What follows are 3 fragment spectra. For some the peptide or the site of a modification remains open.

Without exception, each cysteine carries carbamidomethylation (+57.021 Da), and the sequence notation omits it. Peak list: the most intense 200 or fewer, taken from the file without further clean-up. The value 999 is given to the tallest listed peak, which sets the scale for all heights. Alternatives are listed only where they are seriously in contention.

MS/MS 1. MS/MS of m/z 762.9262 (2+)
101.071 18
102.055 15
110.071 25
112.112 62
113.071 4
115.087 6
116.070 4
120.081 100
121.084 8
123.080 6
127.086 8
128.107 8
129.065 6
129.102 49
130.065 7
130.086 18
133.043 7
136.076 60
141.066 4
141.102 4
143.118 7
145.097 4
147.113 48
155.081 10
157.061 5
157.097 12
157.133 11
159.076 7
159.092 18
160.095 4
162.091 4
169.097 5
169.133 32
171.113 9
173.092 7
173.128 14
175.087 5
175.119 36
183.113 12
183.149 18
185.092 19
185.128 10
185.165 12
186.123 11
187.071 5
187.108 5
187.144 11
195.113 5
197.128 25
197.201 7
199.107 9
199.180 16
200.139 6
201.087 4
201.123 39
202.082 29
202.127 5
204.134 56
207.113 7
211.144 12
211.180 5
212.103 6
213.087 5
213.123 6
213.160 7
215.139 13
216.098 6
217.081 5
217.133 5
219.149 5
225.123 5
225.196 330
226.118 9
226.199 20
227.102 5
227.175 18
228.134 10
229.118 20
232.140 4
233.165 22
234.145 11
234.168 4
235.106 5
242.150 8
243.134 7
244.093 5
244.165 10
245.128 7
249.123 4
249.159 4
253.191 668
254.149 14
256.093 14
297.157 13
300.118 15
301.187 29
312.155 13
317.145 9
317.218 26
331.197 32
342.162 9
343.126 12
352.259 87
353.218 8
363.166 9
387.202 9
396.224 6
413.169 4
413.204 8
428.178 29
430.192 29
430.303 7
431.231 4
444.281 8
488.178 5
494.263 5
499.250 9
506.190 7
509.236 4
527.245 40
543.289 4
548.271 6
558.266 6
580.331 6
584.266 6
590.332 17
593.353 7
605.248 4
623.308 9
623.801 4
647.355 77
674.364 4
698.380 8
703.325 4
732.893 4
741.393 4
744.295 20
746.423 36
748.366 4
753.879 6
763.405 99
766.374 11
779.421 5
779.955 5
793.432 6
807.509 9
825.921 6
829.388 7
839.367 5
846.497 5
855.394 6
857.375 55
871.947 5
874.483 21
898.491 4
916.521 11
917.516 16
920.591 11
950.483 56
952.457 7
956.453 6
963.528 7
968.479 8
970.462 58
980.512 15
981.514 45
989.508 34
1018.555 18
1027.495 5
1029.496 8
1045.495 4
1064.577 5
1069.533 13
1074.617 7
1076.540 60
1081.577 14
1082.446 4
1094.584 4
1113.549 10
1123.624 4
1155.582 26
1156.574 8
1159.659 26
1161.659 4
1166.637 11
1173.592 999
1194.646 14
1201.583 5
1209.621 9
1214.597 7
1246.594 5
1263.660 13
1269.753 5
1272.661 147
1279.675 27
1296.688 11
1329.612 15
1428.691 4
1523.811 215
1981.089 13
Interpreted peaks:
y_1 +K: 147.11
y_2 +G: 204.13
y_3 +I: 317.22
y_4 +I: 430.30
y_5 +C: 590.33
y_6 +G: 647.36
y_7 +V: 746.42
y_8 +Q: 874.48
y_9 +D: 989.51
y_10 +S: 1076.54
y_11 +P: 1173.59
y_12 +V: 1272.66
b_2 +[Delta:H(2)C(2)]-LL: 253.19
b_3 +V: 352.26
y_1-H2O: 129.10
y_1-NH3: 130.09
y_2-H2O: 186.12
y_2-NH3: 187.11
y_11-H2O: 1155.58
b_9-H2O: 917.52
a_1: 112.11
a_2: 225.20
int IG-CO: 143.12
int VG: 157.10
int VP-CO: 169.13
int IG: 171.11
int PS: 185.09
int LV-CO: 185.17
int VP: 197.13
int II-CO: 199.18
int QV-CO: 200.14
int LV: 213.16
int DQ-CO: 216.10
int II: 227.18
int QV: 228.13
int DQ: 244.09
int PSD: 300.12
int PSDQ: 428.18
int SDQV: 430.19
int PSDQV: 527.25
int PSDQVG: 584.27
immonium Q: 101.07
immonium C(cam): 133.04
a_2 iso1: 226.20
Ranked matches:
* [Delta:H(2)C(2)]-LLVPSDQVGCIIGK, 85%
* anything else, 15%
Modifications: an acetaldehyde adduct on the N-terminus; Calculated monoisotopic mass: 1523.8382 Da; Matched intensity: 61%; Backbone bonds with an ion: 12 of 13

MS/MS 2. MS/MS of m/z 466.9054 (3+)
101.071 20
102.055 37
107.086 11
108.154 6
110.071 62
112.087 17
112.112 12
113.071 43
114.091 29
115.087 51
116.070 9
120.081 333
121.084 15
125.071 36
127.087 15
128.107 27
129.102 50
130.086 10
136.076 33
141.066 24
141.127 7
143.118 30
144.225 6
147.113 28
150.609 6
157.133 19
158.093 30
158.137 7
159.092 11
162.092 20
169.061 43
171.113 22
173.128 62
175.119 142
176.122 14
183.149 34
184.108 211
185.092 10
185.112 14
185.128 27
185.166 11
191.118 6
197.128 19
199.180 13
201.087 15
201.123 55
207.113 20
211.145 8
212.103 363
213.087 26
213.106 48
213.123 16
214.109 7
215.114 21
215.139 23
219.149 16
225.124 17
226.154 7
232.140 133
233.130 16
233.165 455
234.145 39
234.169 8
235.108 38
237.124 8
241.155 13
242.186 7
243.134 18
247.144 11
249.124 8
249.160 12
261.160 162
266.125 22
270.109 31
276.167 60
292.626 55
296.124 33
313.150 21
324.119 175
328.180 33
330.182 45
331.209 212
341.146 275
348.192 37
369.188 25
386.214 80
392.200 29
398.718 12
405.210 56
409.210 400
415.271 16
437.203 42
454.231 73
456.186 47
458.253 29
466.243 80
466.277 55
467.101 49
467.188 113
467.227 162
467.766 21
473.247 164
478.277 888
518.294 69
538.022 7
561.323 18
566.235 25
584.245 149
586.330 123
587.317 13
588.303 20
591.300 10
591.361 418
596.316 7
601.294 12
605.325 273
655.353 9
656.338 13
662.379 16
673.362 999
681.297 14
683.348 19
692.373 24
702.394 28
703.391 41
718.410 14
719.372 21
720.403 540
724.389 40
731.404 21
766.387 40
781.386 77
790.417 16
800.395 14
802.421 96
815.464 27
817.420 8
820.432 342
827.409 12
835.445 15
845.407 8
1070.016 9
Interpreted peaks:
y_1 +R: 175.12
y_2 +T: 276.17
y_3 +E: 405.21
y_4 +L: 518.29
y_5 +S: 605.33
y_6 +L: 718.41
y_7 +P: 815.46
b_3 +[Delta:H(2)C(2)]-EYH: 456.19
b_4 +Q: 584.25
b_4++: 292.63
b_5 +P: 681.30
y_1-NH3: 158.09
y_5-H2O: 587.32
y_5-NH3: 588.30
b_4-H2O: 566.24
immonium Q: 101.07
immonium E: 102.06
immonium H: 110.07
immonium R-NH3: 112.09
immonium Y: 136.08
y_1 iso1: 176.12
Ranked matches:
* [Delta:H(2)C(2)]-EYHQPLSLETR, 25%
* anything else, 75%

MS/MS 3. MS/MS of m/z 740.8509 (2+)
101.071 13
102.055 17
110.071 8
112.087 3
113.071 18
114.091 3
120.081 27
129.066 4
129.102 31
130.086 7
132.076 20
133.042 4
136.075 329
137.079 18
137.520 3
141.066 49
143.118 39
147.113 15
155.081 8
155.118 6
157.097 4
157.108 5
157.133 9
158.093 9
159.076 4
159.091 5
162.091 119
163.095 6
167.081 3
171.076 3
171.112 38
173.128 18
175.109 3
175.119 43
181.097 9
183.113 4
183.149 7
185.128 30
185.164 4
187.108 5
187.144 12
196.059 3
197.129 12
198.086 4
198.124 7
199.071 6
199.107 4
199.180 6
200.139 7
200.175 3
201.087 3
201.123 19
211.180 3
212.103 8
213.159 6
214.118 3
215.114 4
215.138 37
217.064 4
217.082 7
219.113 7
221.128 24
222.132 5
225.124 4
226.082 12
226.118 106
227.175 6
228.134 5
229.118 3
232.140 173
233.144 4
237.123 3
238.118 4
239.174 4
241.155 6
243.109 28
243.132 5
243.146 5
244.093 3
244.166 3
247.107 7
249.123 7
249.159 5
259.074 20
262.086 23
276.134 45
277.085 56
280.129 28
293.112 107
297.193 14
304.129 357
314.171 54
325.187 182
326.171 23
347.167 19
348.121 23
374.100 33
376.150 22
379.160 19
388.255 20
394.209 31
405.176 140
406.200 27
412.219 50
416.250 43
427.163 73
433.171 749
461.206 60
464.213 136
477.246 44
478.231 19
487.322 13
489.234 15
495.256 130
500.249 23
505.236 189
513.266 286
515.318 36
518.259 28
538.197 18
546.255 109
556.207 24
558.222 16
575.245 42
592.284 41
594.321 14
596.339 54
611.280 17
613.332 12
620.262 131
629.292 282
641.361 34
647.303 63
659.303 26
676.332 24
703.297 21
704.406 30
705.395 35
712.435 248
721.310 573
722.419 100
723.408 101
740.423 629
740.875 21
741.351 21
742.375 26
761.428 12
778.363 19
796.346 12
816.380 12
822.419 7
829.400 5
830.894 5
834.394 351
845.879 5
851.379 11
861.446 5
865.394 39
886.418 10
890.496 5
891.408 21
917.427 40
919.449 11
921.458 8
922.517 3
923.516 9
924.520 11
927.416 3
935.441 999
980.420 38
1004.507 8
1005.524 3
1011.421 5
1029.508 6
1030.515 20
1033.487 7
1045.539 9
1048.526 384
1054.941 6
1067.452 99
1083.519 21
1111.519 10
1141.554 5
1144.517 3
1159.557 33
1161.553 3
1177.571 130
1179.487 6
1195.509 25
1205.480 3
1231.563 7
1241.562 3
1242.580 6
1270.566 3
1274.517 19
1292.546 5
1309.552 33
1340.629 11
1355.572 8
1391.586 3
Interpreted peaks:
y_1 +R: 175.12
y_2 +G: 232.14
y_3 +D: 347.17
y_5 +AS: 505.24
y_6 +D: 620.26
y_7 +T: 721.31
y_8 +I: 834.39
y_9 +T: 935.44
y_10 +I: 1048.53
y_11 +E: 1177.57
y_12 +Y: 1340.63
b_2 +[Delta:H(2)C(2)]-GG: 141.07
b_3 +Y: 304.13
b_4 +E: 433.17
b_5 +I: 546.26
b_6 +T: 647.30
y_1-H2O: 157.11
y_1-NH3: 158.09
y_2-NH3: 215.11
y_7-H2O: 703.30
y_8-H2O: 816.38
y_9-H2O: 917.43
y_10-H2O: 1030.52
y_11-H2O: 1159.56
b_6-H2O: 629.29
a_2: 113.07
a_3: 276.13
a_4: 405.18
a_5: 518.26
int AS: 159.08
int IT-CO: 187.14
int IT-H2O: 197.13
int TD-H2O: 199.07
int IT: 215.14
int TD: 217.08
int EI-H2O: 225.12
int EI: 243.13
int YE: 293.11
immonium E: 102.06
immonium R-NH3: 112.09
immonium Y: 136.08
immonium Y iso1: 137.08
y_2 iso1: 233.14
Ranked matches:
* [Delta:H(2)C(2)]-GGYEITITDASDGR, 90%
Modifications: an acetaldehyde adduct on the N-terminus; Calculated monoisotopic mass: 1479.6842 Da; Matched intensity: 56%; Backbone bonds with an ion: 11 of 13; Source protein: Cytochrome f (petA, Q3C1I8); Protein positions: 223-236

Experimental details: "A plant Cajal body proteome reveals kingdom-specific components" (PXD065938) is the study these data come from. Sample species: Nicotiana benthamiana. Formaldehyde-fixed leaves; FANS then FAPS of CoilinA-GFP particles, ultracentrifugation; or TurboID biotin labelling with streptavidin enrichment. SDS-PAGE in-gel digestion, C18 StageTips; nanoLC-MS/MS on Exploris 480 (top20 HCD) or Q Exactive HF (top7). Digested with trypsin. Note that fragments of known charge are reported as if singly charged.